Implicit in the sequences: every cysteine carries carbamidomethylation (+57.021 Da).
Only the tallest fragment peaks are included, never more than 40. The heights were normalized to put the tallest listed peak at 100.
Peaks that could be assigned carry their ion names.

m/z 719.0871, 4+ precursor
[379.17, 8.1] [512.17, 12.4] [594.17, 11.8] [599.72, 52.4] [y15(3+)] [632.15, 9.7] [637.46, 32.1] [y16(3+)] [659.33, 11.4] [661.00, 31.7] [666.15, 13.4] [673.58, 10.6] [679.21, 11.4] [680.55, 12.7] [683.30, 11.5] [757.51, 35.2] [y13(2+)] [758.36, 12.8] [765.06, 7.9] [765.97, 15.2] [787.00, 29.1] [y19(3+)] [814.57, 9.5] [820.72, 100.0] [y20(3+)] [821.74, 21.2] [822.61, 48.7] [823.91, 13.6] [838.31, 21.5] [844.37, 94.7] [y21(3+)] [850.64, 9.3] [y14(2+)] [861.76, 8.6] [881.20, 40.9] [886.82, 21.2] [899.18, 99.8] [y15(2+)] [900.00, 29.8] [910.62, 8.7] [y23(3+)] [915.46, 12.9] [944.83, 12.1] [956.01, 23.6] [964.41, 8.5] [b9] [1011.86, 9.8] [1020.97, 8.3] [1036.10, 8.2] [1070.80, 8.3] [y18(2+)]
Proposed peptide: SGAQATW(+31.99)TELPWPHEKVDGALCMEK
Estimated probability: 0.70

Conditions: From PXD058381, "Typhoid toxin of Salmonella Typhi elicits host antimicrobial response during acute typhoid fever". The biological material was derived from Homo sapiens. Sample conditions: material: blood plasma, immunodepleted of 14 abundant proteins. The peptides come from proteins digested with trypsin. Spectra from LTQ Orbitrap Elite, fragmentation method CID. Fragment m/z values are accurate only to about 0.5.